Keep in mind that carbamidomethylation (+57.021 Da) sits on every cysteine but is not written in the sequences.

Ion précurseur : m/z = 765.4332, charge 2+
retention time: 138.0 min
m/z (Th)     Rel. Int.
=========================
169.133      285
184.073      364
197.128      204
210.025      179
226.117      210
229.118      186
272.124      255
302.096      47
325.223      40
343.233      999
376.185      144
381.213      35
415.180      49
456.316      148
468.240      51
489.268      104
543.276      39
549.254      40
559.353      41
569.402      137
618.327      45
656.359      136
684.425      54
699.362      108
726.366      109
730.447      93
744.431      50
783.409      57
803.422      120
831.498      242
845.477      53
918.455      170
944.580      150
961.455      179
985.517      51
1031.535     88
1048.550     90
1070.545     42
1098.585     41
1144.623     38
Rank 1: LDADK(+43.01)IFDLLPVK
Confidence in the match: low
Also possible: (+43.01)-LDADKIFDLLPVK - low
These differ only in where the modification sits.
Ions assigned, taking the likeliest candidate: 169.133 int(PV-CO) | 197.128 int(PV) | 229.118 b2+ | 302.096 int(DAD) | 325.223 y3-H2O+ | 343.233 y3+ | 376.185 int(IFD) | 415.180 b4+ | 456.316 y4+ | 489.268 int(IFDL) | 569.402 y5+ | 684.425 y6+ | 699.362 b6+ | 831.498 y7+ | 944.580 y8+ | 961.455 b8+

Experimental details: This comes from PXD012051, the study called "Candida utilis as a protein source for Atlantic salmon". The sample originates from Salmo salar. The sample: material: blood plasma. The digesting enzyme was trypsin. Instrument for these spectra: Q Exactive.